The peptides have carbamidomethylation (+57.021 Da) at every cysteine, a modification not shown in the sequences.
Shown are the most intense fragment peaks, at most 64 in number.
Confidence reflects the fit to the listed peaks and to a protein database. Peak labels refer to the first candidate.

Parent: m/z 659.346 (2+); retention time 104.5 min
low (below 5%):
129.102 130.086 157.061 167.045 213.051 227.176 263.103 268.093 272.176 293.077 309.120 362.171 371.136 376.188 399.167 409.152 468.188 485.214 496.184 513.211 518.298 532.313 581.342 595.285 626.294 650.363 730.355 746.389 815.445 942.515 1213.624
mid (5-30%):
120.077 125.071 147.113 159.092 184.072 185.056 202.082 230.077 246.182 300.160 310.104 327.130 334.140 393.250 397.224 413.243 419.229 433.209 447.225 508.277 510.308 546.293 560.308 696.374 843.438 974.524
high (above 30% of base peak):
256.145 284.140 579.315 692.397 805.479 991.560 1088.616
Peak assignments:
- y(1) +K, 147.113
- y(2) +V, 246.182
- y(3) +F, 393.250
- y(4) +D, 508.277
- y(5) +A, 579.315
- y(6) +L, 692.397
- y(7) +L, 805.479
- y(8) +W, 991.560
- y(9) +P, 1088.616
- b(2) +ND, 230.077
- b(3) +P, 327.130
- b(4) +W, 513.211
- b(5) +L, 626.294
- y(1)-H2O, 129.102
- y(1)-NH3, 130.086
- b(2)-NH3, 213.051
- b(3)-H2O, 309.120
- b(3)-NH3, 310.104
- b(4)-NH3, 496.184
- a(2), 202.082
- a(4), 485.214
- int LL, 227.176
- int PW-CO, 256.145
- int DF, 263.103
- int PW, 284.140
- int ADF, 334.140
- int DFV, 362.171
- int PWL, 397.224
- int DPW, 399.167
- int LLAD, 413.243
- int ADFV, 433.209
- int LADF, 447.225
- int PWLL, 510.308
- int PWLLA, 581.342
- int PWLLAD, 696.374
- imm W, 159.092
Candidate: NDPWLLADFVK
How sure: 99%
Monoisotopic mass: 1316.6765 Da
Intensity explained: 82%
Cleavages seen: 9 of 10
Stretches of unproven order: N1-D2

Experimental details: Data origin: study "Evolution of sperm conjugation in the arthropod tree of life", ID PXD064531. Conditions of this sample: organism: Cuerna striata; material: spermatostyles (pooled from several males); extract: SDS-PAGE gel slice, in-gel tryptic digest; fraction: gel slice 4. The digesting enzyme was trypsin. The experiment used Orbitrap Fusion Lumos as its mass spectrometer.